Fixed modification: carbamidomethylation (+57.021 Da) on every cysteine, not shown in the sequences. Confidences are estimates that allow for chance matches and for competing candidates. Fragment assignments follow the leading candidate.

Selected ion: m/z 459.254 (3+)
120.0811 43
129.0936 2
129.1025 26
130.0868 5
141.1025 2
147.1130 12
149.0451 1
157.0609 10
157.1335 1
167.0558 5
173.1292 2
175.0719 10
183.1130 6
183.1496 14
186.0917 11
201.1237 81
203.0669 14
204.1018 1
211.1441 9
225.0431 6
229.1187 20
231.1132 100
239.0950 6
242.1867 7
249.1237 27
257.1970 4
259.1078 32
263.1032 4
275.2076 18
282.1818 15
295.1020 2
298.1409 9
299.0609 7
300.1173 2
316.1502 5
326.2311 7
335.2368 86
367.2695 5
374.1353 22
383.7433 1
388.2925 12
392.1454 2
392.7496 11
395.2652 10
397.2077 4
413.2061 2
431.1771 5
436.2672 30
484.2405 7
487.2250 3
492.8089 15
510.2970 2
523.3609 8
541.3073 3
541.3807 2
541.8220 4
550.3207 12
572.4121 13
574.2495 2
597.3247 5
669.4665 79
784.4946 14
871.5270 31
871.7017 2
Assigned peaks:
335.2368: y6++
201.1237: internal LS
669.4665: y6
120.0811: immonium F
259.1078: b2-H2O
871.5270: y8
436.2672: y8++
249.1237: a2
129.1025: y1-H2O
374.1353: b3-H2O
229.1187: internal DL
275.2076: y2
282.1818: internal PLA
492.8089: y9++
784.4946: y7
183.1496: internal PL-CO
203.0669: internal SD
572.4121: y5
388.2925: y3
147.1130: y1
550.3207: y10++
392.7496: y7++
175.0719: internal SD-CO
395.2652: internal PLAL
211.1441: internal PL
298.1409: internal DLS-H2O
523.3609: internal PLALK
242.1867: internal LK
183.1130: internal LS-H2O
316.1502: internal DLS
130.0868: y1-NH3
431.1771: internal DLSD
257.1970: y2-H2O
263.1032: internal FD
397.2077: internal DPLA
392.1454: b3
173.1292: internal LS-CO
300.1173: internal SDP
413.2061: internal LSDP
574.2495: b5-H2O
383.7433: y7-H2O++
Peptide matches:
1. EFDLSDPLALKK 0.99
PTMs: none
Formula: C63H102N14O20
Calculated monoisotopic mass: 1374.7395 Da
Matched intensity: 79%

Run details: The biological source of the sample is Homo sapiens. Proteins were cut into peptides with trypsin. For these spectra the fragmentation method was HCD.